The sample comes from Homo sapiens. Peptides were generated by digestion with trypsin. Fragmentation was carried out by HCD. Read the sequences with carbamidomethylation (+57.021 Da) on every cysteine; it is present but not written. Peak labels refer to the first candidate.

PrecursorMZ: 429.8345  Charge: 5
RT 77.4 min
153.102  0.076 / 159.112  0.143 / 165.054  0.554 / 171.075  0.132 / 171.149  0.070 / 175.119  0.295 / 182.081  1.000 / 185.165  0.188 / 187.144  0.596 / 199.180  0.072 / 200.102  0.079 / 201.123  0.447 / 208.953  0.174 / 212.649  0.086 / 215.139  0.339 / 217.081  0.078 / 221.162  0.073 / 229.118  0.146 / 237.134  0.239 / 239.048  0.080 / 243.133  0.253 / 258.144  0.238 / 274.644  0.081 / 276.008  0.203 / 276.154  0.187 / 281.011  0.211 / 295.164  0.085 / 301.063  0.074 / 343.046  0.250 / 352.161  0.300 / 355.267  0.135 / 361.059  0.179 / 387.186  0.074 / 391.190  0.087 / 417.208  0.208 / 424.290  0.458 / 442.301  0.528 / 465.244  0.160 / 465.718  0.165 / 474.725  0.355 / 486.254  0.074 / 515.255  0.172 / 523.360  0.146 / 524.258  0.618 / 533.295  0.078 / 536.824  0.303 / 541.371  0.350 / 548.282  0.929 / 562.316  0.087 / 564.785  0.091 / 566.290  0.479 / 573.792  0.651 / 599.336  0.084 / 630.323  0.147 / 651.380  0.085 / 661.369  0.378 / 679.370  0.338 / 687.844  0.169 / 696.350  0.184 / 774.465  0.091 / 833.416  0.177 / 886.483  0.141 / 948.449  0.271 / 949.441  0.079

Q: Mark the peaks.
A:
ion	m/z
y2	276.154
y4	533.295
y5	696.350
y6	833.416
y6(2+)	417.208
y7	948.449
y7(2+)	474.725
y8(2+)	524.258
y9(2+)	573.792
y10(2+)	630.323
y11(2+)	687.844
b3	355.267
b4	442.301
b5	541.371
b8	886.483
y2-18	258.144
y3-18	387.186
y7-18(2+)	465.718
y8-18(2+)	515.255
y9-18(2+)	564.785
b4-18	424.290
b4-18(2+)	212.649
b5-18	523.360
internal VDH	352.161

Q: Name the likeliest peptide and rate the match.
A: KLISVETDIVVDHYKEEK, probability 99%

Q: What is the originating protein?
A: Heat shock protein 75 kDa, mitochondrial (TRAP1, Q12931), residues 546 to 563.